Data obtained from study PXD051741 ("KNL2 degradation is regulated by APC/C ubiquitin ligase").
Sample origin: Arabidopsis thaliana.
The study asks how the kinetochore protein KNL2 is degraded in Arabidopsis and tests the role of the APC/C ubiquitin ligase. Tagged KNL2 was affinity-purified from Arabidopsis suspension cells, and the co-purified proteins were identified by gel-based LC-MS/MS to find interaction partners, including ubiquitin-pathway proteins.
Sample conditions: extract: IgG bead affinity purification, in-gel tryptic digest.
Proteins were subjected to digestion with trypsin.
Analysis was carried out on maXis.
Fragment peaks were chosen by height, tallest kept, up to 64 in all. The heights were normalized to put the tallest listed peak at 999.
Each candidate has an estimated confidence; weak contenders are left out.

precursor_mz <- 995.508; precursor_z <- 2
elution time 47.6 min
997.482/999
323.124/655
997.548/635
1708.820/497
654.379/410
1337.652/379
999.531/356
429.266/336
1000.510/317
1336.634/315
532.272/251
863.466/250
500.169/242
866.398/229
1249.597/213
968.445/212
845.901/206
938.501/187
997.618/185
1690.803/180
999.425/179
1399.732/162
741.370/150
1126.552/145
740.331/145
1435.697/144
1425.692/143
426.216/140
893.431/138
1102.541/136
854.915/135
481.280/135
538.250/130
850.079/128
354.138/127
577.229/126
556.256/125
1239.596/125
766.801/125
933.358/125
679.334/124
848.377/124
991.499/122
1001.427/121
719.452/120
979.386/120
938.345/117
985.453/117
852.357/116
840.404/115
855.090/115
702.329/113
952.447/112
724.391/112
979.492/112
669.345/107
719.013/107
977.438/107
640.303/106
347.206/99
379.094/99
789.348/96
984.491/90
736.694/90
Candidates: {"LLEAQVSEEQLAFADAQK": "90%"}
Mods: none
Formula: C87H140N22O31
Intensity explained: 16%
Bonds covered: 6 of 17
Peak labels:
b6: 654.379
y12: 1336.634
y5: 532.272
y8: 863.466
y11: 1249.597
y13: 1435.697
y10-H2O: 1102.541
y6: 679.334
b7-NH3: 724.391